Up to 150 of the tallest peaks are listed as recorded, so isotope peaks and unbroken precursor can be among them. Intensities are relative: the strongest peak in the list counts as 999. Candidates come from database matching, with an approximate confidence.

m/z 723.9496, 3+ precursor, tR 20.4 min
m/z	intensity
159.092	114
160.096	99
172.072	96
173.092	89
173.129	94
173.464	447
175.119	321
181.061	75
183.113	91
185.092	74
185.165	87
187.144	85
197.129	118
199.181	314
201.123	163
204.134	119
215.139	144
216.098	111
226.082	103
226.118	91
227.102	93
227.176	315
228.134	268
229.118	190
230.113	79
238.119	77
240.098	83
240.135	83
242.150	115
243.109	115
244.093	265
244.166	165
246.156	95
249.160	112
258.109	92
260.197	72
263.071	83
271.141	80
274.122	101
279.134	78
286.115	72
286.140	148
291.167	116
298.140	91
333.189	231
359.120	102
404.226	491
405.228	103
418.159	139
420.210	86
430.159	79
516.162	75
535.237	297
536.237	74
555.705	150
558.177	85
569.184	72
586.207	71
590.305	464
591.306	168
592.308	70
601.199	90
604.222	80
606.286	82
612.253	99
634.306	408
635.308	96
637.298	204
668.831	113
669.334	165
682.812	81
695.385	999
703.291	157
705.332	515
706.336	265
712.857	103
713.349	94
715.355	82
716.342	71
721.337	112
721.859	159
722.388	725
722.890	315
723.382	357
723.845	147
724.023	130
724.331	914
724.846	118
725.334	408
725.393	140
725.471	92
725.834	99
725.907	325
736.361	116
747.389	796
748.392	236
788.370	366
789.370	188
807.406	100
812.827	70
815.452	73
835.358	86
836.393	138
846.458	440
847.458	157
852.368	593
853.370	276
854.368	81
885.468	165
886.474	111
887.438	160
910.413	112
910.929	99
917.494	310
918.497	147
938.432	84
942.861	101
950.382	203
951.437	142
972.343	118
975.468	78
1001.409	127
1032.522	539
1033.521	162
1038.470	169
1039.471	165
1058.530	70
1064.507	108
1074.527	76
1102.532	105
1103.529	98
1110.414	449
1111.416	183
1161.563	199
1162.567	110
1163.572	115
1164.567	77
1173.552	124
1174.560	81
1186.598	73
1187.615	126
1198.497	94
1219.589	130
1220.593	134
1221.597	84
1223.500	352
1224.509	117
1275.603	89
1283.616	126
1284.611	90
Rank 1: NGNTC[Carbamidomethyl]HC[Carbamidomethyl]QC[Carbamidomethyl]SVM[Oxidation]DWASAR
Probability: 0.99
Also possible: none in contention
Mods: carbamidomethylation on C5, carbamidomethylation on C7, carbamidomethylation on C9 and oxidation on M12
Formula: C83H128N30O31S4
Calculated monoisotopic mass: 2168.8245 Da
Mass error: +1.2 ppm
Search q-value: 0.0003
Measured neutral mass: 2168.827 Da
Order taken from the database: N1-G2, T4-Q8
Marked peaks: 852.368 (y7); 705.332 (y6); 404.226 (y4); 590.305 (y5); 788.370 (y7-CH4SO); 175.119 (y1); 853.370 (y7 iso1); 706.336 (y6 iso1); 333.189 (y3); 789.370 (y7-CH4SO iso1); 1038.470 (y9); 591.306 (y5 iso1); 1039.471 (y9 iso1); 887.438 (y8-CH4SO); 951.437 (y8); 972.343 (b8); 159.092 (immonium W); 405.228 (y4 iso1); 942.861 (y15++); 172.072 (b2); 246.156 (y2); 1198.497 (y10); 601.199 (b10-H2O++); 558.177 (b9-NH3++); 854.368 (y7 iso2); 230.113 (internal ASA); 286.115 (b3); 592.308 (y5 iso2)

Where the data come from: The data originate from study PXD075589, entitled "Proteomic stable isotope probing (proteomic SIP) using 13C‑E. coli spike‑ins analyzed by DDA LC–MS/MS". Experimental condition: organism: mouse gut microbiome with Escherichia coli spike-in; material: feces peptides spiked with E. coli peptides; treatment: 13C-labeled E. coli peptide spike-in; dose: 2 atom% 13C. Peptides were produced with trypsin as the protease. Instrument: Orbitrap Fusion; fragmentation: HCD.